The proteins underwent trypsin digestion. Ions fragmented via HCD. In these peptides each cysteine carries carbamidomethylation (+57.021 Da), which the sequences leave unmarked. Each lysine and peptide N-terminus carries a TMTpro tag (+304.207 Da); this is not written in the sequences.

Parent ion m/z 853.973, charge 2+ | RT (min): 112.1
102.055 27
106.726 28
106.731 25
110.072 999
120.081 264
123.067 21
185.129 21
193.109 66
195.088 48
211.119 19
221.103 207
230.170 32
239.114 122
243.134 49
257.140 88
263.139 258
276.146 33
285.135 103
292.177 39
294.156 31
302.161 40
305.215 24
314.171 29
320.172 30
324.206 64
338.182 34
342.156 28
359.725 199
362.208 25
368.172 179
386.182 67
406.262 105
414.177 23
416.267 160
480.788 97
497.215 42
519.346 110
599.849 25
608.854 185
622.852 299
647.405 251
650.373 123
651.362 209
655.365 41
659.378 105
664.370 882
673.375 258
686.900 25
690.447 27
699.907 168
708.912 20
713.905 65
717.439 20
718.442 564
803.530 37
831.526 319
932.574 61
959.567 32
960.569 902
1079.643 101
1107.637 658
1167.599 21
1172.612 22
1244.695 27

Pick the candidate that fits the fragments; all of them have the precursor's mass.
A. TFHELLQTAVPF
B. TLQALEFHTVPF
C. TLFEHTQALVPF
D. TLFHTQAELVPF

Answer: B
The b and y ions that match come to 4 for A, 12 for B, 5 for C and 5 for D.

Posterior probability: 99%
Peak assignments: 263.139 -> y2 | 362.208 -> y3 | 406.262 -> b1 | 519.346 -> b2 | 647.405 -> b3 | 718.442 -> b4 | 831.526 -> b5 | 960.569 -> b6 | 1107.637 -> b7 | 1244.695 -> b8 | 622.852 -> b8(2+) | 673.375 -> b9(2+) | 664.370 -> b9-H2O(2+) | 713.905 -> b10-H2O(2+) | 690.447 -> a4 | 803.530 -> a5 | 932.574 -> a6 | 1079.643 -> a7 | 185.129 -> internal AL | 211.119 -> internal HT-CO | 221.103 -> internal HT-H2O | 239.114 -> internal HT | 243.134 -> internal LE | 257.140 -> internal FH-CO | 285.135 -> internal FH | 314.171 -> internal ALE | 320.172 -> internal HTV-H2O | 338.182 -> internal HTV | 368.172 -> internal FHT-H2O | 386.182 -> internal FHT | 414.177 -> internal EFH | 102.055 -> imm. E | 110.072 -> imm. H | 120.081 -> imm. F | 305.215 -> whole tag